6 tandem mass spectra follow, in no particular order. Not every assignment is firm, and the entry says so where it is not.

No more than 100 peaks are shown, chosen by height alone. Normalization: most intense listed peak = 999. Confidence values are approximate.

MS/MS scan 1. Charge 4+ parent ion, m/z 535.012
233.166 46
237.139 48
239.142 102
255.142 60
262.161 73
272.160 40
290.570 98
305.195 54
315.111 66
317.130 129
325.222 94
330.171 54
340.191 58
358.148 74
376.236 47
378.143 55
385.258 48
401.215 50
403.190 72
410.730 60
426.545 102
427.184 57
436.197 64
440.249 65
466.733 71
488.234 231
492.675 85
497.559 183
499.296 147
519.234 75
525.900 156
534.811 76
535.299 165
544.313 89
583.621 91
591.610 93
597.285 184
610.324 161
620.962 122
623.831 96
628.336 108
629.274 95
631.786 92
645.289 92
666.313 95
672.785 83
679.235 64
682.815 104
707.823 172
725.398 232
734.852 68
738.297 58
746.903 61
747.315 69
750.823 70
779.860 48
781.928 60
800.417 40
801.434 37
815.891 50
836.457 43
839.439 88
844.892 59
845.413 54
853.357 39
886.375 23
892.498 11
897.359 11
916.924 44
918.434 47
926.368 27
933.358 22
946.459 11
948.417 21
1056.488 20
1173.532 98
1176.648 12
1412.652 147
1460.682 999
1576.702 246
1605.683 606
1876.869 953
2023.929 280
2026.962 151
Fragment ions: 1460.68 y12, 1876.87 y16, 2023.93 y17, 725.40 y6, 610.32 y5-H2O, 499.30 y4, 1412.65 b12, 628.34 y5, 544.31 b5-H2O, 839.44 y7, 255.14 y2-NH3, 844.89 y14++, 385.26 y3, 779.86 y13-NH3++, 233.17 a2
Sequences that fit:
  LFSTLDPELMLNPENLPR + a calcium ion in place of two protons (+37.947 Da) (site open) | 0.90

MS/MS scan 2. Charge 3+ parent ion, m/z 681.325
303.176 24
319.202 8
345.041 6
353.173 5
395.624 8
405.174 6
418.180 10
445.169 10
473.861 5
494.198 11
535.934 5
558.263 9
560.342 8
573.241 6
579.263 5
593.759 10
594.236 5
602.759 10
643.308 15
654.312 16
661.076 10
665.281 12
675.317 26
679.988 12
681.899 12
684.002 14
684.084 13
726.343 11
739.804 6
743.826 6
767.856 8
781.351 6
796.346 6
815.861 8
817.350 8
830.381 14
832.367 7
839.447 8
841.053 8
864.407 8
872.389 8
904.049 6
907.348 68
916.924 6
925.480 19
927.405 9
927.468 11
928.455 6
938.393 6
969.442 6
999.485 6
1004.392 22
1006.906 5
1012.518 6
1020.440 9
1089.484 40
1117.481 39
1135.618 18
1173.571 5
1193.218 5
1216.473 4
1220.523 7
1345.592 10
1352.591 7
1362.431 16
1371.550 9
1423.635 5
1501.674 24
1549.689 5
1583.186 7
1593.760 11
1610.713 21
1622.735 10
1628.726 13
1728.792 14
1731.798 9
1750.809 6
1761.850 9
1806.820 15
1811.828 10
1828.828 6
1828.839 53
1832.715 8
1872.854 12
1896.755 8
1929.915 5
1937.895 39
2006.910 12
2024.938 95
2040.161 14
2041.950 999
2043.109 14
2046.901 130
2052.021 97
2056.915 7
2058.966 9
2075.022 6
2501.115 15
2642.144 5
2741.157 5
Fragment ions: 2041.95 p, 907.35 b8, 1828.84 y16, 1089.48 a10, 1117.48 b10, 675.32 p-H2O+++, 1004.39 b9, 1610.71 y14-H2O, 925.48 y8, 1135.62 y10, 1806.82 b16-H2O, 643.31 y17+++, 1628.73 y14, 1811.83 y16-NH3, 560.34 y5, 864.41 y15++
Sequences that fit:
  NVTVQPDDPISFMQLTAK plus a calcium ion in place of two protons (+37.947 Da), site not determined | 0.40
  something unlisted | 0.60

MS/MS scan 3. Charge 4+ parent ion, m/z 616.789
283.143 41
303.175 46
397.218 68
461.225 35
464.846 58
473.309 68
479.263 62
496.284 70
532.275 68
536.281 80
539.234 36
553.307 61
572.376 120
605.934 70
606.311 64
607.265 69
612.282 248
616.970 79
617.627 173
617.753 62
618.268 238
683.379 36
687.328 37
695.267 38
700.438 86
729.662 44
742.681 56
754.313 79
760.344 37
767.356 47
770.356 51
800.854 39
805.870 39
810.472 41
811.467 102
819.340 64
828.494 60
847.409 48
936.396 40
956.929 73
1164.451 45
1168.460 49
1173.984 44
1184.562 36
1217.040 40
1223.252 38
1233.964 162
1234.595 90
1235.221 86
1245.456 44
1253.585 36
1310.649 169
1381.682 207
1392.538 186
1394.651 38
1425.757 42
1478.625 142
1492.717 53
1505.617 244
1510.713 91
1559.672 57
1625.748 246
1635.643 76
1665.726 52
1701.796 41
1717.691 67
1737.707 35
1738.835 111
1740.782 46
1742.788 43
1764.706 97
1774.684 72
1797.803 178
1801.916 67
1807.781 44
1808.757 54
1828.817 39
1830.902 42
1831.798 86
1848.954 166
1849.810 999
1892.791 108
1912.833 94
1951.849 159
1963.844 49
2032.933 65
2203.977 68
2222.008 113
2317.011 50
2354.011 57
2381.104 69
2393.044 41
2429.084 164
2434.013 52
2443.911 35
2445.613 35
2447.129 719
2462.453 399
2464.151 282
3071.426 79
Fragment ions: 2464.15 p, 612.28 p-H2O++++, 1625.75 y14, 1505.62 b15, 1381.68 y12, 1392.54 b14, 1797.80 y16, 1310.65 y11, 1951.85 y18-NH3, 572.38 y5, 2222.01 y21, 1892.79 b18, 811.47 y7-NH3, 1764.71 b17, 1510.71 y13, 700.44 y6, 536.28 b6-NH3, 496.28 b5, 2203.98 y21-H2O, 397.22 b4, 473.31 y4, 479.26 b5-NH3, 553.31 b6, 828.49 y7, 1492.72 y13-H2O, 1740.78 y15
Sequences that fit:
  KNPGVGNGDDEAAELMQQVNVLK, carrying a calcium ion in place of two protons (+37.947 Da) at an undetermined site | 0.90

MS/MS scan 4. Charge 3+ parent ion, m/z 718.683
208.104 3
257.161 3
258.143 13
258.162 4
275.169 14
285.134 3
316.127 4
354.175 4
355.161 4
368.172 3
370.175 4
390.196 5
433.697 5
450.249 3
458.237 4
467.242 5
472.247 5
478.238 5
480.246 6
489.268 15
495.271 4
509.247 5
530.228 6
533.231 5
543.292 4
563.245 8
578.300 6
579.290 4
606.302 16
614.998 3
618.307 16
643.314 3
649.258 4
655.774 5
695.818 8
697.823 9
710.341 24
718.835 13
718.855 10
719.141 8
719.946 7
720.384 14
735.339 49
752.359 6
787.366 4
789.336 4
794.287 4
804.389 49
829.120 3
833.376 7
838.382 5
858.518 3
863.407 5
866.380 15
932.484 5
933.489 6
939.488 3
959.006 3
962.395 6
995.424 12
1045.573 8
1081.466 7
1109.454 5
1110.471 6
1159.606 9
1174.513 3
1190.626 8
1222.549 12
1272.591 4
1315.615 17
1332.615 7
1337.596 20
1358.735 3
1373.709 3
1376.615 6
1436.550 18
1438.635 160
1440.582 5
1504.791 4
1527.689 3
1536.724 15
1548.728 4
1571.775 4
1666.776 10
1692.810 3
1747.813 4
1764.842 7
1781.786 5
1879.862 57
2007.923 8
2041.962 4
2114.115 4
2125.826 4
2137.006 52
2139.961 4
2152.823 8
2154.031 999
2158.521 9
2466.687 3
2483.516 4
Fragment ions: 2154.03 p, 1879.86 b16, 735.34 b7, 804.39 y6, 710.34 y11++, 618.31 y5, 606.30 b6-H2O, 866.38 b8, 489.27 y4, 1536.72 b13, 275.17 y2, 258.14 y2-NH3, 995.42 b9, 1222.55 b11, 1159.61 y9, 1045.57 y8, 2007.92 b17, 1764.84 b15, 1081.47 a10, 933.49 y7 13C, 932.48 y7, 1109.45 b10, 478.24 b5-H2O, 390.20 y3, 838.38 a8, 787.37 y6-NH3, 1747.81 b15-NH3, 257.16 y2-H2O, 208.10 b2-H2O
Sequences that fit:
  QPVGNQE(-18.01)MENLKWEVDQK | 0.30
  something unlisted | 0.70

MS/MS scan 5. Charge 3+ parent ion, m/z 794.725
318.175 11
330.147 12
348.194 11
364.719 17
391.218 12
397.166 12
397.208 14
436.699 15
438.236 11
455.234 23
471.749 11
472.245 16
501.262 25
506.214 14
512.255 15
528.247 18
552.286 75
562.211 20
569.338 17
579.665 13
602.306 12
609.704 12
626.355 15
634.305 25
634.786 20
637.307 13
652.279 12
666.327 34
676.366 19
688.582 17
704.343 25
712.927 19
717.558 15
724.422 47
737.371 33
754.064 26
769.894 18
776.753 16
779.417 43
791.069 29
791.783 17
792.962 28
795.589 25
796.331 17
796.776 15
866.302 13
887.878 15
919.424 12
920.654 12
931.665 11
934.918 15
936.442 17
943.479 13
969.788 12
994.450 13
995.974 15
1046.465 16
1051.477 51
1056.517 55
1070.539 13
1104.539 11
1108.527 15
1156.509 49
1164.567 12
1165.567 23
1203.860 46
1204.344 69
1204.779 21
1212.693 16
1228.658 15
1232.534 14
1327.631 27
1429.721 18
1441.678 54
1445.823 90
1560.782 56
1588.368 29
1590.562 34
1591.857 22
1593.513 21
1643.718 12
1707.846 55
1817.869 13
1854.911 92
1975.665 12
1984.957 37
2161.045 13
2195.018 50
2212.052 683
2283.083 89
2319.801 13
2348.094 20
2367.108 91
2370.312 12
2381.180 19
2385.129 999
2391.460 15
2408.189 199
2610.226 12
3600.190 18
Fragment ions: 2212.05 y19, 1854.91 y16, 2283.08 y20, 1560.78 y14, 1707.85 y15, 2195.02 y19-NH3, 737.37 y13++, 528.25 b5, 569.34 y5, 626.36 y6, 397.21 b4, 652.28 PEMFF internal
Sequences that fit:
  VAPEMFFSPQVFEQPGPSIPR plus a sodium ion in place of a proton (+21.982 Da), site not determined | 0.35
  something unlisted | 0.65

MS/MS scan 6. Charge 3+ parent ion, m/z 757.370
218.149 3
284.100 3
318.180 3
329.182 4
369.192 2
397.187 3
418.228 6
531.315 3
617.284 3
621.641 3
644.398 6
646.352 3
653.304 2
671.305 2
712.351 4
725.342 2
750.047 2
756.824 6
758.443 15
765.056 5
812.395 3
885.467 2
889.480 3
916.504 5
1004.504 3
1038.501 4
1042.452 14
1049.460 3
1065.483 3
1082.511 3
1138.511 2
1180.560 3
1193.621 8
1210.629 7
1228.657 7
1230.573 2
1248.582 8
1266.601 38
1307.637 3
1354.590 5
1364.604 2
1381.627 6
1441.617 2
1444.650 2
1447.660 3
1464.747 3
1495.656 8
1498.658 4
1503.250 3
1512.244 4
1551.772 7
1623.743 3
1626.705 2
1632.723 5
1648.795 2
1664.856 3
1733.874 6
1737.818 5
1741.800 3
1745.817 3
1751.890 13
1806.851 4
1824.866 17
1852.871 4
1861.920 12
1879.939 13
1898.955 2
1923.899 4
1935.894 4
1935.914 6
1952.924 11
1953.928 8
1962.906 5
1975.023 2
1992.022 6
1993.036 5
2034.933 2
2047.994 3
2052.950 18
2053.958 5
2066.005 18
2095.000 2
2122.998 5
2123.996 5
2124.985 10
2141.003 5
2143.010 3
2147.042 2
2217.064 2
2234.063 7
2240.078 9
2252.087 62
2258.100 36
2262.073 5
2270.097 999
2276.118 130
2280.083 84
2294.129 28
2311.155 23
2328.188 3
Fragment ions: none made
Sequences that fit: no reliable match

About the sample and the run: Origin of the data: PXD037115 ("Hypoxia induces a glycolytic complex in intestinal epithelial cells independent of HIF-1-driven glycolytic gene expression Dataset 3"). Species sampled: Homo sapiens. The study asks how hypoxia promotes glycolysis beyond HIF-1-driven transcription of glycolytic enzymes. Rate-limiting glycolytic enzymes were immunoprecipitated from Caco-2 intestinal epithelial cells kept in normoxia or hypoxia (1% O2), and their interactomes were analysed by mass spectrometry. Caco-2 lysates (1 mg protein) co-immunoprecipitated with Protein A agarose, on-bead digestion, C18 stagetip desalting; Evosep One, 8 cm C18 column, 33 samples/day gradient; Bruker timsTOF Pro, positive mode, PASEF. Cleaved with trypsin. Multiply charged fragments may be listed at their singly charged m/z, since the data were charge-deconvoluted.